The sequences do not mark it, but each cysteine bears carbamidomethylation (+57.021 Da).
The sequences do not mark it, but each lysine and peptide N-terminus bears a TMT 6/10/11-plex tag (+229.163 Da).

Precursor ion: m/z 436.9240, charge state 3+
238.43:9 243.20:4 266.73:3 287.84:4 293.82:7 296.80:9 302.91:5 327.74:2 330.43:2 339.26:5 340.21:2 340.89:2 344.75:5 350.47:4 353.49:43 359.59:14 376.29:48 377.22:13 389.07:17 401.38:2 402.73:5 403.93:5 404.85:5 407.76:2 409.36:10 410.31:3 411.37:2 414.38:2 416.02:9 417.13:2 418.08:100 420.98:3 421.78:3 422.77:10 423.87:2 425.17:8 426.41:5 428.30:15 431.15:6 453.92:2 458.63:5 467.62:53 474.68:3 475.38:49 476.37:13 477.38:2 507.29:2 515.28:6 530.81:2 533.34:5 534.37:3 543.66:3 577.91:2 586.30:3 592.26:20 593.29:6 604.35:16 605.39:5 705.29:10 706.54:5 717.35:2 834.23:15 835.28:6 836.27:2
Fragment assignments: 376.29 (y1 +K), 475.38 (y2 +V), 238.43 (y2 2+), 604.35 (y3 +E), 717.35 (y4 +L), 359.59 (y4 2+), 592.26 (b3 +M[Oxidation]SQ), 296.80 (b3 2+), 705.29 (b4 +L), 353.49 (b4 2+), 834.23 (b5 +E), 418.08 (b5 2+), 467.62 (b6 2+ +V), 586.30 (y3-H2O), 476.37 (y2 13C), 593.29 (b3 13C), 605.39 (y3 13C), 835.28 (b5 13C)
Matches: {"M[Oxidation]SQLEVK": "secure"}
Formula: C51[13C]8H103N11[15N]2O17S; Matched intensity: 66%; Cleavages seen: 4 of 6; Protein: Desmoplakin (DSP, P15924); Protein positions: 316-322; Taxon: Homo sapiens; Precursor neutral mass: 1307.750 Da; Order taken from the database: M1-Q3

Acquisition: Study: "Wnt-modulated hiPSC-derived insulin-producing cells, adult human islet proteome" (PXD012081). Sample organism: Homo sapiens. Recorded for this sample: run type: fraction series; material: hiPSC-derived pancreatic endocrine cells and adult pancreatic islets (mixed in TMT pool); extract: basic pH reversed-phase peptide fraction. enzyme=trypsin. Run on Orbitrap Fusion, fragmented with CID. Fragment m/z values are accurate only to about 0.5.